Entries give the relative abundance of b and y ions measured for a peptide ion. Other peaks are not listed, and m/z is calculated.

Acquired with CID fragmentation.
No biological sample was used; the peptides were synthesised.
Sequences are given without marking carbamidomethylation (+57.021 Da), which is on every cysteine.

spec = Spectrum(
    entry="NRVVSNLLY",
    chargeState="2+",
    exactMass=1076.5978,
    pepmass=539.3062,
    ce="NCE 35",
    masses=np.array([182.081, 271.151, 295.165, 335.685, 370.220, 392.227, 408.249, 448.769, 469.288, 522.292, 556.320, 609.324, 670.363, 708.393, 783.447, 807.461, 896.531, 963.562]),
    heights=np.array([0.10, 0.01, 0.08, 0.01, 0.02, 0.26, 0.01, 1.00, 0.10, 0.01, 0.01, 0.05, 0.03, 0.01, 0.34, 0.01, 0.32, 0.01]),
    label=["y1", "b2", "y2", "b6^2+", "b3", "b7^2+", "y3", "b8^2+", "b4", "y4", "b5", "y5", "b6", "y6", "b7", "y7", "b8", "y8"]
)

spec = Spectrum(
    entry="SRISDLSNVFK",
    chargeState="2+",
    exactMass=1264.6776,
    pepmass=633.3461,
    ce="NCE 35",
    masses=np.array([244.140, 280.145, 294.181, 336.687, 354.208, 357.224, 380.203, 393.250, 437.225, 444.257, 455.237, 486.759, 507.293, 559.283, 560.293, 594.325, 672.367, 707.409, 759.400, 822.436, 873.442, 909.468, 972.511, 1022.552, 1119.579]),
    heights=np.array([0.03, 0.01, 0.37, 0.02, 0.01, 0.02, 0.01, 0.06, 0.03, 0.03, 0.03, 0.14, 0.04, 1.00, 0.25, 0.09, 0.13, 0.81, 0.09, 0.05, 0.48, 0.07, 0.91, 0.13, 0.51]),
    label=["b2", "b5^2+", "y2", "b6^2+", "y6^2+", "b3", "b7^2+", "y3", "b8^2+", "b4", "y8^2+", "b9^2+", "y4", "b5", "b10^2+", "y5", "b6", "y6", "b7", "y7", "b8", "y8", "b9", "y9", "b10"]
)

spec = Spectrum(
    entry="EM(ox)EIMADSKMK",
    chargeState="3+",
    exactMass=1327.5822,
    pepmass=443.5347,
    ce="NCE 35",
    masses=np.array([147.113, 247.144, 277.085, 278.153, 304.657, 340.176, 405.696, 406.128, 462.238, 493.280, 519.212, 526.759, 600.277, 608.307, 650.252, 679.344, 721.290, 810.385, 836.316, 923.349, 923.469]),
    heights=np.array([0.03, 0.09, 0.01, 0.01, 0.09, 0.32, 1.00, 1.00, 0.23, 0.02, 0.06, 0.55, 0.04, 0.06, 0.01, 0.03, 0.01, 0.01, 0.01, 0.01, 0.01]),
    label=["y1", "y4^2+", "b2", "y2", "y5^2+", "y6^2+", "y7^2+", "b3", "y8^2+", "y4", "b4", "y9^2+", "y10^2+", "y5", "b5", "y6", "b6", "y7", "b7", "b8", "y8"]
)

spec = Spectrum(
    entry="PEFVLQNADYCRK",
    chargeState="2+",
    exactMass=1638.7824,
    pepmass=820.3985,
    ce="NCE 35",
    masses=np.array([303.214, 374.171, 463.245, 473.239, 527.740, 584.282, 586.324, 626.308, 633.817, 707.351, 714.382, 741.335, 747.346, 771.872, 812.372, 828.425, 899.462, 926.415, 1014.489, 1054.474, 1167.557, 1177.552, 1266.626, 1337.583, 1413.694, 1493.684, 1542.737]),
    heights=np.array([0.04, 0.40, 0.10, 0.27, 0.01, 0.11, 0.20, 1.00, 0.08, 0.74, 0.15, 0.24, 0.15, 0.16, 0.45, 0.03, 0.08, 0.60, 0.54, 0.51, 0.65, 0.03, 0.15, 0.02, 0.05, 0.01, 0.01]),
    label=["y2", "b3", "y3", "b4", "y8^2+", "y9^2+", "b5", "y4", "y10^2+", "y11^2+", "b6", "y5", "b12^2+", "y12^2+", "y6", "b7", "b8", "y7", "b9", "y8", "y9", "b10", "y10", "b11", "y11", "b12", "y12"]
)

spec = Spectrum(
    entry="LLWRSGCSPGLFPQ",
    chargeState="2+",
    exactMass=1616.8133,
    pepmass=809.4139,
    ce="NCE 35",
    masses=np.array([227.175, 244.129, 391.198, 413.255, 437.224, 504.282, 529.266, 557.777, 561.303, 569.356, 603.290, 614.319, 656.388, 658.356, 687.853, 696.330, 713.409, 736.379, 745.388, 752.872, 873.440, 905.419, 960.472, 962.440, 1049.472, 1057.525, 1114.546, 1205.573, 1227.630, 1374.699, 1391.652, 1471.751]),
    heights=np.array([0.01, 0.22, 0.22, 0.01, 0.01, 0.01, 0.01, 0.01, 0.01, 0.09, 0.01, 0.02, 0.03, 0.23, 0.23, 0.09, 0.02, 0.11, 0.10, 0.01, 0.08, 0.01, 0.25, 0.03, 0.07, 0.01, 0.02, 0.02, 0.45, 1.00, 0.01, 0.01]),
    label=["b2", "y2", "y3", "b3", "b7^2+", "y4", "b9^2+", "b10^2+", "y5", "b4", "y11^2+", "b11^2+", "b5", "y6", "b12^2+", "y12^2+", "b6", "b13^2+", "y7", "y13^2+", "b7", "y8", "b8", "y9", "y10", "b9", "b10", "y11", "b11", "b12", "y12", "b13"]
)

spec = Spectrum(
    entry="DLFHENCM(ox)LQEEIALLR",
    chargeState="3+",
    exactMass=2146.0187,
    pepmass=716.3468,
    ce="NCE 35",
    masses=np.array([229.118, 288.203, 293.208, 357.729, 378.669, 401.287, 422.250, 458.685, 472.324, 513.246, 532.202, 542.822, 585.408, 588.744, 616.339, 642.288, 652.774, 696.355, 753.376, 756.331, 781.816, 817.897, 838.358, 843.493, 873.877, 916.362, 930.419, 959.961, 971.552, 1016.503, 1063.397, 1084.636, 1176.481, 1231.672, 1304.540, 1433.582, 1562.625]),
    heights=np.array([0.02, 0.34, 0.01, 0.01, 0.01, 0.48, 0.02, 0.02, 1.00, 0.04, 0.27, 0.07, 0.76, 0.49, 0.06, 0.02, 0.62, 0.19, 0.01, 0.12, 0.87, 0.05, 1.00, 0.82, 0.90, 0.09, 0.86, 0.05, 0.39, 0.01, 0.16, 0.09, 0.16, 0.06, 0.09, 0.01, 0.01]),
    label=["b2", "y2", "y5^2+", "y6^2+", "b6^2+", "y3", "y7^2+", "b7^2+", "y4", "b4", "b8^2+", "y9^2+", "y5", "b9^2+", "y10^2+", "b5", "b10^2+", "y11^2+", "y12^2+", "b6", "b12^2+", "y13^2+", "b13^2+", "y7", "b14^2+", "b7", "b15^2+", "y15^2+", "y8", "y16^2+", "b8", "y9", "b9", "y10", "b10", "b11", "b12"]
)

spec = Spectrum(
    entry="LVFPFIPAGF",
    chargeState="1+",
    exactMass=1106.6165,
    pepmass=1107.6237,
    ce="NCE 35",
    masses=np.array([360.228, 391.198, 457.281, 504.282, 604.349, 651.350, 717.433, 748.403, 814.486, 885.523, 895.471, 942.545, 994.540]),
    heights=np.array([0.01, 0.12, 0.01, 0.03, 0.10, 0.01, 1.00, 0.29, 0.03, 0.05, 0.31, 0.18, 0.01]),
    label=["b3", "y4", "b4", "y5", "b5", "y6", "b6", "y7", "b7", "b8", "y8", "b9", "y9"]
)